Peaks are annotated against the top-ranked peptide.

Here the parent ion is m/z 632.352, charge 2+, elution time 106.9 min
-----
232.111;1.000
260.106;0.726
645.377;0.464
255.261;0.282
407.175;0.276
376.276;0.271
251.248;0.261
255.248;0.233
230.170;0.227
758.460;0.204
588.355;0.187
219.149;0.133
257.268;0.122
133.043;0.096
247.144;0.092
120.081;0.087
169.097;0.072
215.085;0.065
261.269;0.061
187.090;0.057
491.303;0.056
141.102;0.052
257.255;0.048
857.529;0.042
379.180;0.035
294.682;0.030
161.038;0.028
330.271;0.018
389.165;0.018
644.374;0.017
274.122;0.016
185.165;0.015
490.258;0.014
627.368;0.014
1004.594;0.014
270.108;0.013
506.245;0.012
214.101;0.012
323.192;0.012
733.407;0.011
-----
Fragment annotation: {"imm F": 120.081, "a1": 133.043, "internal-VF-28": 219.149, "tag ion": 230.170, "a2": 232.111, "internal-VF": 247.144, "b2": 260.106, "internal-GPD": 270.108, "y4^2": 323.192, "y1": 376.276, "a3": 379.180, "b3-18": 389.165, "b3": 407.175, "y2": 491.303, "b4": 506.245, "y3": 588.355, "y4-18": 627.368, "y4": 645.377, "y5": 758.460, "y6": 857.529, "y7": 1004.594}
First choice: C[Carbamidomethyl]VFVIGPDK[TMT6plex] (confident)
Monoisotopic mass: 1262.6896 Da; Matched intensity: 74%; Bonds covered: 7 of 8; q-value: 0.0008

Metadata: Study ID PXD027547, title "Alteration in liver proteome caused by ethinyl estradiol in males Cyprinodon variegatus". Organism of origin: Cyprinodon variegatus. Sample conditions: run type: fraction series; material: liver; sex: male; TMT mix: 5 ethinyl estradiol 100 ng/L pools and 5 solvent control (DMSO) pools; time: 7 days exposure. The digest was prepared with trypsin. MS instrument: LTQ Orbitrap Elite.